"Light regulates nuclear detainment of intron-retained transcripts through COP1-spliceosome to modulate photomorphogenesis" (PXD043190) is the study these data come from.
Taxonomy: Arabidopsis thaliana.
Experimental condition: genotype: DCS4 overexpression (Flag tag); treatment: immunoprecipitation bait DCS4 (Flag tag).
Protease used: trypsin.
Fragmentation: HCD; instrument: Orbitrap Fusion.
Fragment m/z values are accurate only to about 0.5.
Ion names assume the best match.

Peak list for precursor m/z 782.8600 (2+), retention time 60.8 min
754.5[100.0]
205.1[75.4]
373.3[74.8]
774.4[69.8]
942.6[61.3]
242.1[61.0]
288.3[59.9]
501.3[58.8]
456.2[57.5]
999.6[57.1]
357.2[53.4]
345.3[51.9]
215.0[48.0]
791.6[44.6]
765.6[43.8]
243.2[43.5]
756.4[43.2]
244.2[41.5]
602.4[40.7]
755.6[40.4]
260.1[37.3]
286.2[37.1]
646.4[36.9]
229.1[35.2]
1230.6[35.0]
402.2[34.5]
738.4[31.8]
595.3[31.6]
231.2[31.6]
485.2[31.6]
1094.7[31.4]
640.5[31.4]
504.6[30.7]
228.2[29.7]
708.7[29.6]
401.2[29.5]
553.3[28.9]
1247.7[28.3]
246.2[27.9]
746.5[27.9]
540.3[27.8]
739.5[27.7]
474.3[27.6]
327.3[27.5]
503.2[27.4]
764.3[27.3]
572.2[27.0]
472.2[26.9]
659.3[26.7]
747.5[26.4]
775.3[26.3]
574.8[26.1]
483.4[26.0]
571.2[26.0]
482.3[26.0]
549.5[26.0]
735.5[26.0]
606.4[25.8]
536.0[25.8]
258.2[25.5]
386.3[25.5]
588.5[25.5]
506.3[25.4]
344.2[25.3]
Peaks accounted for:
| m/z | ion |
|---|---|
| 205.1 | y2 +AD |
| 791.6 | y8 |
| 260.1 | b3 +DSG |
| 373.3 | b4 +L |
| 501.3 | b5 +Q |
| 602.4 | b6 +T |
| 659.3 | b7 +G |
| 942.6 | b10 +DPA |
| 999.6 | b11 +G |
| 1247.7 | b13 +FT |
| 401.2 | y4-H2O |
| 606.4 | y6-NH3 |
| 242.1 | b3-H2O |
| 483.4 | b5-H2O |
| 756.4 | b8-H2O |
| 345.3 | a4 |
Top candidate: DSGLQTGDPAGFTLAD
Confidence: high
Runners-up: none in contention
Elemental formula: C66H101N17O27
Error: +0.1 ppm
Cleavages seen: 10 of 15
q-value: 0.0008